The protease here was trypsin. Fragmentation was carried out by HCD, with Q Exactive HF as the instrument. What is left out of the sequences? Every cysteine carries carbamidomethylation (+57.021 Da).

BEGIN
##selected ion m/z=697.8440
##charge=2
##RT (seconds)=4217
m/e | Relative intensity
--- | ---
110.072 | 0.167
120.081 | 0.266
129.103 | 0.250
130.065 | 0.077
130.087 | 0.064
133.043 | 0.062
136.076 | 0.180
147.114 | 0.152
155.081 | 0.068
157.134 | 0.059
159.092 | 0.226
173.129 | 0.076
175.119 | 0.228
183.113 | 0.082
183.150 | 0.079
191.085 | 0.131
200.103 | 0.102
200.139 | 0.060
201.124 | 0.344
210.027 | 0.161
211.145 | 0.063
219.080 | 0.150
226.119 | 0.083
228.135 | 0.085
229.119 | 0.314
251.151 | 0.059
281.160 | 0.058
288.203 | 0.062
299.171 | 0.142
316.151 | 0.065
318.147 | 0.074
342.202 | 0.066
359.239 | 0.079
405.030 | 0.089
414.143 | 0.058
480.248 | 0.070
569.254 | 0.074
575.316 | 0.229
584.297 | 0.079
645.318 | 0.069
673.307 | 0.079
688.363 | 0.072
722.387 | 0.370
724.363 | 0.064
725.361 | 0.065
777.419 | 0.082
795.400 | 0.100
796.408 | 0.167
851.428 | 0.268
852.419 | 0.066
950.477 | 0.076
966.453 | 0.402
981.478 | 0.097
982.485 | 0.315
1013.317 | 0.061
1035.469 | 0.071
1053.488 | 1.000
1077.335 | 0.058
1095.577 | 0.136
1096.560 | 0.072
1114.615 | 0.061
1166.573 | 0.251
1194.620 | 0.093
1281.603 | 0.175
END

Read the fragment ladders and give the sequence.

Precursor m/z = 697.8440, charge = 2+, neutral mass = 1393.673 Da.

y-ion series, C-terminus onward, starting at 19.018 (water plus a proton):
y1 175.119: +156.101 = R
y2 288.203: +113.084 = L/I
y3 359.239: +71.036 = A
y5 575.316: +216.077 = possibly D + T, or E + S
y6 722.387: +147.071 = F
y7 851.428: +129.041 = E
y8 966.453: +115.025 = D
y9 1053.488: +87.035 = S
y10 1166.573: +113.085 = L/I
y11 1281.603: +115.030 = D
Final y -> MH+: 113.08 = L/I

b series, reading in from the N-terminus, initial value a proton (1.007):
b2 229.119: +228.112 = possibly D + L/I, or E + V, or M + P
b3 342.202: +113.083 = L/I
b? 673.307: +331.105 = an unread stretch

Reading, N- to C-terminus: LDLSDEF{216.077}ALR (unresolved stretches are given as masses). L is written for L/I.

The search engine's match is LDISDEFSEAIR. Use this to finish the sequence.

Gap 216.077 -> SE (216.075)
Whole peptide: calculated 1393.673 Da, measured 1393.673.

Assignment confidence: confident, 99%
Explained peaks: 175.119 (y(1)+) | 288.203 (y(2)+) | 359.239 (y(3)+) | 575.316 (y(5)+) | 722.387 (y(6)+) | 851.428 (y(7)+) | 966.453 (y(8)+) | 1053.488 (y(9)+) | 1166.573 (y(10)+) | 1281.603 (y(11)+) | 229.119 (b(2)+) | 342.202 (b(3)+) | 673.307 (b(6)+) | 1035.469 (y(9)-H2O+) | 201.124 (a(2)+) | 316.151 (int(DIS)) | 120.081 (imm F)